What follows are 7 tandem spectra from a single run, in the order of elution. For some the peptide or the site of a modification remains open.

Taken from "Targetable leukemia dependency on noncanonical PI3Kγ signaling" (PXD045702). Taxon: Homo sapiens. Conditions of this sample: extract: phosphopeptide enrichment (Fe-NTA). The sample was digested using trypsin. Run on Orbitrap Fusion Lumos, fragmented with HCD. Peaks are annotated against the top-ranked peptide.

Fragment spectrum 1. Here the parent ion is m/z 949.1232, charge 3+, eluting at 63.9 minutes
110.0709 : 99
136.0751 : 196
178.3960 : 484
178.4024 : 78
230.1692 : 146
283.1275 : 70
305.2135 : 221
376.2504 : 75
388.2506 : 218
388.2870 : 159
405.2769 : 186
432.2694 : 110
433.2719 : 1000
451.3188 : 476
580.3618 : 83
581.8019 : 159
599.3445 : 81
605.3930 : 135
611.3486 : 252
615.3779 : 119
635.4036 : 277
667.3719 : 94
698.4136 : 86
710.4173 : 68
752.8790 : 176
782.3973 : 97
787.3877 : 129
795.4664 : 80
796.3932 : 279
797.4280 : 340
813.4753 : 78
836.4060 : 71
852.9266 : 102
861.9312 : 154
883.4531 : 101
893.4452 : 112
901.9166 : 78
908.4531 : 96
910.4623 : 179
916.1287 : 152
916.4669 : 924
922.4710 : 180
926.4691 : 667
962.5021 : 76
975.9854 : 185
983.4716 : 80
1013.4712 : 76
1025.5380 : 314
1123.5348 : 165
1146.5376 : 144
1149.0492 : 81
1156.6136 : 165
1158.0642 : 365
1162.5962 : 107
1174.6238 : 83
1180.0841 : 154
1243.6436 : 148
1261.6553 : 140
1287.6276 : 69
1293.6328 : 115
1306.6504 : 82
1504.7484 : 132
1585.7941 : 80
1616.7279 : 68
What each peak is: 451.3188 = y1; 611.3486 = y2; 797.4280 = y3; 926.4691 = y4; 1025.5380 = y5; 1162.5962 = y6; 581.8019 = y6 2+; 1306.6504 = y8; 1504.7484 = y10; 752.8790 = y10 2+; 433.2719 = b1; 796.3932 = b4; 908.4531 = y4-H2O; 787.3877 = y11-H2O 2+; 1158.0642 = y18-H3PO4 2+; 599.3445 = b3-H3PO4; 698.4136 = b4-H3PO4; 1156.6136 = b8-H3PO4; 1243.6436 = b9-H3PO4; 1585.7941 = b13-H3PO4; 861.9312 = b14-H3PO4 2+; 901.9166 = b14-H2O 2+; 975.9854 = b16-H3PO4 2+; 1149.0492 = b18-H3PO4 2+; 405.2769 = a1; 916.4669 = p-H3PO4 3+; 110.0709 = imm H; 305.2135 = cleaved tag
Candidates:
1. [TMTpro]-QPS[Phospho]VETLDSPTGSHVEWC[Carbamidomethyl]K[TMTpro], probability 40%
2. [TMTpro]-QPSVETLDS[Phospho]PTGSHVEWC[Carbamidomethyl]K[TMTpro], probability 35%
3. [TMTpro]-QPSVET[Phospho]LDSPTGSHVEWC[Carbamidomethyl]K[TMTpro], probability 10%
Same sequence; the site is what is uncertain.
From protein: Phosphatidylinositol-3-phosphate phosphatase MTMR1 (MTMR1, Q13613) | Position in protein: 41-59

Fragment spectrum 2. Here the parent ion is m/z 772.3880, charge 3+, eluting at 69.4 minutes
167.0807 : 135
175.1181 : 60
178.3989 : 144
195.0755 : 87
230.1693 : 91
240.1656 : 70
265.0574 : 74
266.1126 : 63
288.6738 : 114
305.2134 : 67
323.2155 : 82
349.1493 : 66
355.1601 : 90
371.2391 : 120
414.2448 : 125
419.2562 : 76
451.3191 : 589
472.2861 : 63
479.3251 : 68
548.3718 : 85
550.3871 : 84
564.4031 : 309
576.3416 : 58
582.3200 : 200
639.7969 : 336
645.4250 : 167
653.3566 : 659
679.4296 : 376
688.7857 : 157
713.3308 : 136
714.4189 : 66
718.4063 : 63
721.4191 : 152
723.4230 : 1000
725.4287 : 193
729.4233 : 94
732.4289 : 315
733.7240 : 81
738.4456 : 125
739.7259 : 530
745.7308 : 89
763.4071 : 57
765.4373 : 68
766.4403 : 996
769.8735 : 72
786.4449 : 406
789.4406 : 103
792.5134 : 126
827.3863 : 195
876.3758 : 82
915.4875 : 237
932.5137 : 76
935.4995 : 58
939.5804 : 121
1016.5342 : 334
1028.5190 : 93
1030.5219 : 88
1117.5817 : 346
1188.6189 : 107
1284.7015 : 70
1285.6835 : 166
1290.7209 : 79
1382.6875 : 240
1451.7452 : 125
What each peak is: 175.1181 = y1; 371.2391 = y3; 472.2861 = y4; 729.4233 = y7; 786.4449 = y8; 915.4875 = y9; 1016.5342 = y10; 1117.5817 = y11; 1188.6189 = y12; 419.2562 = b1; 582.3200 = b2; 653.3566 = b3; 766.4403 = b4; 1451.7452 = y15-H3PO4; 932.5137 = b6-H3PO4; 738.4456 = a4; 739.7259 = p-H3PO4 3+; 265.0574 = internal-PS[Phospho]; 305.2134 = cleaved tag
Candidates:
1. [TMTpro]-NYALPS[Phospho]PATTEGGSLTPVR, probability 99%
Matched intensity: 40% | Backbone bonds with an ion: 13 of 18 | From protein: Regulatory-associated protein of mTOR (RPTOR, Q8N122) | Position in protein: 691-709

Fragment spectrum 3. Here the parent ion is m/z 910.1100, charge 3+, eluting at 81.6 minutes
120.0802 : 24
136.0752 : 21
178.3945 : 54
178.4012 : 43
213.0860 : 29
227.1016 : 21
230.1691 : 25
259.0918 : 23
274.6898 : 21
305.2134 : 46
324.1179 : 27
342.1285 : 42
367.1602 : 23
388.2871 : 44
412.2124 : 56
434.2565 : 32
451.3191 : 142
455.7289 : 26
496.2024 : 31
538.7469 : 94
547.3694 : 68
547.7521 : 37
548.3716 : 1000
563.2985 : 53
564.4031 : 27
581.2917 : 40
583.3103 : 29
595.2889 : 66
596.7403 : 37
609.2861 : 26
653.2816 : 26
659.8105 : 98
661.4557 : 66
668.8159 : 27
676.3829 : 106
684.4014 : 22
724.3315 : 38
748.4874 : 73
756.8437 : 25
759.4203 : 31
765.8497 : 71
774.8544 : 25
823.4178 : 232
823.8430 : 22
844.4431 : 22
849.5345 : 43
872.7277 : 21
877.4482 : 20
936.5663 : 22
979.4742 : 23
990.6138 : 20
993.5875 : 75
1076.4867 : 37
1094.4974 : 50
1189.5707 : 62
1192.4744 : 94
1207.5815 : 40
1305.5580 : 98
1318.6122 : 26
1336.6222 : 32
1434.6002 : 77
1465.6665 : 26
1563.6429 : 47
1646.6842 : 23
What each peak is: 451.3191 = y1; 548.3716 = y2; 274.6898 = y2 2+; 661.4557 = y3; 748.4874 = y4; 849.5345 = y5; 936.5663 = y6; 993.5875 = y7; 434.2565 = b1; 563.2985 = b2; 676.3829 = b3; 823.4178 = b4; 1192.4744 = b7; 1305.5580 = b8; 1434.6002 = b9; 1563.6429 = b10; 759.4203 = b4-CH4SO; 979.4742 = b6-H3PO4; 1094.4974 = b7-H3PO4; 1207.5815 = b8-H3PO4; 1336.6222 = b9-H3PO4; 1465.6665 = b10-H3PO4; 1646.6842 = b11-H2O; 877.4482 = p-H3PO4 3+; 259.0918 = internal-EE; 305.2134 = cleaved tag
Candidates:
1. [TMTpro]-EELM[Oxidation]SS[Phospho]DLEETAGSTSIPK[TMTpro], probability 85%
2. [TMTpro]-EELM[Oxidation]S[Phospho]SDLEETAGSTSIPK[TMTpro], probability 15%
Same sequence; the site is what is uncertain.
Matched intensity: 64% | Backbone bonds with an ion: 15 of 18 | From protein: Nucleolar protein 56 (NOP56, O00567) | Position in protein: 515-533

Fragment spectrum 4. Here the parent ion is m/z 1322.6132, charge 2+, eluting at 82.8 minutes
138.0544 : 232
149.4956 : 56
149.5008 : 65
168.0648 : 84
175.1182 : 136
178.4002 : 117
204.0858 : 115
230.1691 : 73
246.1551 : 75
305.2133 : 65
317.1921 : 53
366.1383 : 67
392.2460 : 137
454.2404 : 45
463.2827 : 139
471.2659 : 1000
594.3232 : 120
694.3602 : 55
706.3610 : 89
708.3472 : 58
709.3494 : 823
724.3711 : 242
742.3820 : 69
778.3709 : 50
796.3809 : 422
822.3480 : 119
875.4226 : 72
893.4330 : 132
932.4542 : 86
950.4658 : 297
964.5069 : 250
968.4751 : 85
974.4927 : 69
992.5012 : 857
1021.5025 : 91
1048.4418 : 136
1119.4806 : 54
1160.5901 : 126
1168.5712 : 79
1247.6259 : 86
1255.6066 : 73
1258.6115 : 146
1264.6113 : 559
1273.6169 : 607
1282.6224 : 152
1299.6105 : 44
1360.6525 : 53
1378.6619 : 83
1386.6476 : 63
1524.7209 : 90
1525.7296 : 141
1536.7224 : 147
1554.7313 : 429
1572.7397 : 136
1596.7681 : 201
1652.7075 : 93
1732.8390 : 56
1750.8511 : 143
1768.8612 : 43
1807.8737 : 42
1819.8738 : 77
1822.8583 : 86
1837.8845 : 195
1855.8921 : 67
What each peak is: 175.1182 = y1; 246.1551 = y2; 317.1921 = y3; 471.2659 = y5; 822.3480 = y8; 1048.4418 = y10; 1119.4806 = y11; 1652.7075 = y16; 392.2460 = b1; 463.2827 = b2; 594.3232 = b3; 709.3494 = b4; 796.3809 = b5; 893.4330 = b6; 992.5012 = b7; 1160.5901 = b9; 1247.6259 = b10; 1378.6619 = b11; 1525.7296 = b12; 1596.7681 = b13; 1822.8583 = b15; 454.2404 = y5-NH3; 724.3711 = y8-H3PO4; 950.4658 = y10-H3PO4; 1021.5025 = y11-H3PO4; 1168.5712 = y12-H3PO4; 1299.6105 = y13-H3PO4; 1386.6476 = y14-H3PO4; 1554.7313 = y16-H3PO4; 1750.8511 = y18-H3PO4; 1837.8845 = y19-H3PO4; 778.3709 = b5-H2O; 875.4226 = b6-H2O; 974.4927 = b7-H2O; 1360.6525 = b11-H2O; 964.5069 = a7; 1273.6169 = p-H3PO4 2+; 305.2133 = cleaved tag
Candidates:
1. [TMTpro]-SAMDSPVPASMFAPEPSS[Phospho]PGAAR, probability 90%
2. [TMTpro]-SAMDSPVPASMFAPEPS[Phospho]SPGAAR, probability 5%
Same sequence; the site is what is uncertain.
Matched intensity: 73% | Backbone bonds with an ion: 17 of 22 | From protein: GTP-binding protein 1 (GTPBP1, O00178) | Position in protein: 8-30

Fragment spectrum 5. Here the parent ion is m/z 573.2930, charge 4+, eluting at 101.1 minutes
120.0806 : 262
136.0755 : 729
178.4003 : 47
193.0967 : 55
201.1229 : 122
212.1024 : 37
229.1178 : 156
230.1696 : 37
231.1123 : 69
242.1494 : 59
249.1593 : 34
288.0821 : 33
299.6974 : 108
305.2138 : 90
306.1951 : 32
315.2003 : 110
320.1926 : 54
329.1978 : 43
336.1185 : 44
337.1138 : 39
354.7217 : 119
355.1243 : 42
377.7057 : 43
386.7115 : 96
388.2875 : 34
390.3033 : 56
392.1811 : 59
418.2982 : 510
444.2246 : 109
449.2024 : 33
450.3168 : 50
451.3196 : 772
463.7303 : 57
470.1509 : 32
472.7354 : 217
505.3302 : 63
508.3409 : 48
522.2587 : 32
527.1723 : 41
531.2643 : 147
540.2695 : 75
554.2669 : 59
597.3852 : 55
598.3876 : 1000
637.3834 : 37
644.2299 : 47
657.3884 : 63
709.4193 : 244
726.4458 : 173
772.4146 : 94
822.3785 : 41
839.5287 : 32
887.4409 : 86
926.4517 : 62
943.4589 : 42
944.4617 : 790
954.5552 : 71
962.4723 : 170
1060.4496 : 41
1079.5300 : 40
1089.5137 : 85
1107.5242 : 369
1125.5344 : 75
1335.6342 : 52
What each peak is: 451.3196 = y1; 598.3876 = y2; 299.6974 = y2 2+; 726.4458 = y3; 839.5287 = y4; 954.5552 = y5; 418.2982 = b1; 505.3302 = b2; 1060.4496 = b7; 709.4193 = y3-NH3; 962.4723 = b7-H3PO4; 1125.5344 = b8-H3PO4; 390.3033 = a1; 201.1229 = internal-ID-CO; 229.1178 = internal-ID; 242.1494 = internal-LQ; 288.0821 = internal-DDG; 336.1185 = internal-DGY; 392.1811 = internal-YID; 449.2024 = internal-DGYI; 120.0806 = imm F; 136.0755 = imm Y; 305.2138 = cleaved tag
Candidates:
1. [TMTpro]-LSS[Phospho]TDDGYIDLQFK[TMTpro], probability 75%
2. [TMTpro]-LSST[Phospho]DDGYIDLQFK[TMTpro], probability 20%
Same sequence; the site is what is uncertain.
From protein: Transmembrane protein 230 (TMEM230, Q96A57) | Position in protein: 22-35

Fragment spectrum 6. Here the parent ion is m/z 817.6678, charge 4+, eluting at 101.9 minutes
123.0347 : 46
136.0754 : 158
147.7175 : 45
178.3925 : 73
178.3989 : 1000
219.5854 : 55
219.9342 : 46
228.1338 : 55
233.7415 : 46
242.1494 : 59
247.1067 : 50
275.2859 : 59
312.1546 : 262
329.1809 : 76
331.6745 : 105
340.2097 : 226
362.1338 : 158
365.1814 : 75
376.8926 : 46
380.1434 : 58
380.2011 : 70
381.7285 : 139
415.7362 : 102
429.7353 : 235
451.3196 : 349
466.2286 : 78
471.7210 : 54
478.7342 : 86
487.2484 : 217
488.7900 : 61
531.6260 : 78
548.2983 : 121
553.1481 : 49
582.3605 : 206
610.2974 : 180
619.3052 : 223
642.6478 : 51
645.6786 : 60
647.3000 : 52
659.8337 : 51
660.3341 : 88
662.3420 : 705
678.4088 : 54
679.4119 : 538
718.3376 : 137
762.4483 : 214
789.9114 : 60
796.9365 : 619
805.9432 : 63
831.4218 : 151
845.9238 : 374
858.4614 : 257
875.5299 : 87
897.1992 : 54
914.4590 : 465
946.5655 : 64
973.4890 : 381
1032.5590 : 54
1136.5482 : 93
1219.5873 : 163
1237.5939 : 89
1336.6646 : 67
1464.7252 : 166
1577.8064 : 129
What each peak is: 451.3196 = y1; 582.3605 = y2; 679.4119 = y3; 340.2097 = y3 2+; 845.9238 = y12 2+; 548.2983 = b2; 662.3420 = b3; 858.4614 = b5; 973.4890 = b6; 1136.5482 = b7; 1237.5939 = b8; 1336.6646 = b9; 1464.7252 = b10; 1577.8064 = b11; 762.4483 = y4-H3PO4; 381.7285 = y4-H3PO4 2+; 875.5299 = y5-H3PO4; 946.5655 = y6-H3PO4; 796.9365 = y12-H3PO4 2+; 1219.5873 = b8-H2O; 228.1338 = internal-VQ; 242.1494 = internal-QI; 312.1546 = internal-PVD; 329.1809 = internal-TVQ; 362.1338 = internal-DYT-H2O; 380.1434 = internal-DYT; 647.3000 = internal-PPSTTY; 136.0754 = imm Y
Candidates:
1. [TMTpro]-NENPVDYTVQIPPSTTYAIT[Phospho]PMK[TMTpro], probability 99%
Matched intensity: 57% | Backbone bonds with an ion: 12 of 22 | From protein: Interleukin enhancer-binding factor 3 (ILF3, Q12906) | Position in protein: 349-371

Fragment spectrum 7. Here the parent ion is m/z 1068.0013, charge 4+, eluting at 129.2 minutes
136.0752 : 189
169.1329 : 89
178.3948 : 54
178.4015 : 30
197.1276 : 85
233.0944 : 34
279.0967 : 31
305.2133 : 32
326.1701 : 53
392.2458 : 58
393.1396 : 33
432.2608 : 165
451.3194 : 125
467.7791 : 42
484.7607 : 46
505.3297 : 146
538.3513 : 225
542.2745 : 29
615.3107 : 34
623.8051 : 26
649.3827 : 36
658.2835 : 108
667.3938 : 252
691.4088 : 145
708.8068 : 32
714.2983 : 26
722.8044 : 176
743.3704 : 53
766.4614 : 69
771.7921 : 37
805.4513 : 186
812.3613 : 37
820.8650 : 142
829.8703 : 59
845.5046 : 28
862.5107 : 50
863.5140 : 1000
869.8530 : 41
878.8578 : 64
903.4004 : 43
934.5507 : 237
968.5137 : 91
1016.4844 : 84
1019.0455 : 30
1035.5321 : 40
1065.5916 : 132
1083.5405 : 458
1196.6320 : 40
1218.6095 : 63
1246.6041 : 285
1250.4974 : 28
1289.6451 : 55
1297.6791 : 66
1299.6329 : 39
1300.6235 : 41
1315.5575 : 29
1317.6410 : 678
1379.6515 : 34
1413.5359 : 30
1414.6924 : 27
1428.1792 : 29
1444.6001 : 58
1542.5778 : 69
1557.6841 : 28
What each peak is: 451.3194 = y1; 538.3513 = y2; 667.3938 = y3; 766.4614 = y4; 863.5140 = y5; 432.2608 = y5 2+; 934.5507 = y6; 467.7791 = y6 2+; 1065.5916 = y7; 1196.6320 = y8; 1297.6791 = y9; 392.2458 = b1; 505.3297 = b2; 691.4088 = b3; 805.4513 = b4; 968.5137 = b5; 1083.5405 = b6; 1246.6041 = b7; 1317.6410 = b8; 1414.6924 = b9; 649.3827 = y3-H2O; 845.5046 = y5-H2O; 1299.6329 = b8-H2O; 1300.6235 = b8-NH3; 1218.6095 = a7; 1289.6451 = a8; 169.1329 = internal-PV-CO; 197.1276 = internal-PV; 233.0944 = internal-TM; 279.0967 = internal-YD; 326.1701 = internal-PVE; 393.1396 = internal-NYD; 615.3107 = internal-PPPPPE; 136.0752 = imm Y; 305.2133 = cleaved tag
Candidates:
1. [TMTpro]-SLWNYDYAPPPPPEQC[Carbamidomethyl]LS[Phospho]DDEITMMAPVESK[TMTpro], probability 98%
Matched intensity: 78% | Backbone bonds with an ion: 18 of 30 | From protein: Transcription initiation factor TFIID subunit 1 (TAF1, P21675) | Position in protein: 311-341